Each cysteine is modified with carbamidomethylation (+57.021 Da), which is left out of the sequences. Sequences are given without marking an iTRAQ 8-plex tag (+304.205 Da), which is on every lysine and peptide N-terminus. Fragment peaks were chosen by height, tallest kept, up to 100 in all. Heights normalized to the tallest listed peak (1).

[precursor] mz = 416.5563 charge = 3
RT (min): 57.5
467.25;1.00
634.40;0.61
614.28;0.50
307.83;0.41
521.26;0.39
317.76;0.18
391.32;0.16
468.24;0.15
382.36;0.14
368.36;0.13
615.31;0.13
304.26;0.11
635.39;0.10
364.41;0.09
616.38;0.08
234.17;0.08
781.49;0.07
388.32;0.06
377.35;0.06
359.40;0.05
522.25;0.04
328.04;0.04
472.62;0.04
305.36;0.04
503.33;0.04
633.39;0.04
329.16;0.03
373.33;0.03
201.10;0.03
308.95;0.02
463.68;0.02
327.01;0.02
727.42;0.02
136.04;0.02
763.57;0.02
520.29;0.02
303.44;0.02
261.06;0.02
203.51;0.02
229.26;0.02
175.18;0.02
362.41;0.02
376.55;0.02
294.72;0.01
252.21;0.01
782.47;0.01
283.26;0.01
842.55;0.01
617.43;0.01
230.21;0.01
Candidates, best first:
- TDLFYER - almost certain
Mods: only the fixed ones
Chemical formula: C50[13C]7H86N13[15N]O17
Calculated monoisotopic mass: 1246.6501 Da
Error: -2.4 ppm
Intensity explained: 82%
Backbone bonds with an ion: 5 of 6
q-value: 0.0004
Precursor neutral mass: 1246.647 Da
What each peak is: {"136.04": "imm Y", "175.18": "y1", "234.17": "y3^2", "304.26": "y2", "307.83": "y4^2", "317.76": "b3^2", "364.41": "y5^2", "382.36": "b4-18^2", "391.32": "b4^2", "467.25": "y3", "468.24": "y3 13C", "503.33": "b2-18", "521.26": "b2", "522.25": "b2 13C", "614.28": "y4", "615.31": "y4 13C", "634.40": "b3", "635.39": "b3 13C", "727.42": "y5", "781.49": "b4", "782.47": "b4 13C"}

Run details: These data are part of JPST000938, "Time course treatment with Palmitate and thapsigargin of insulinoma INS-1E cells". This sample is of Rattus rattus origin. The sample was digested using trypsin. The mass spectrometer used was LTQ Orbitrap Velos, with CID as the fragmentation method. Fragments were measured at unit resolution, so match them within 0.5 m/z.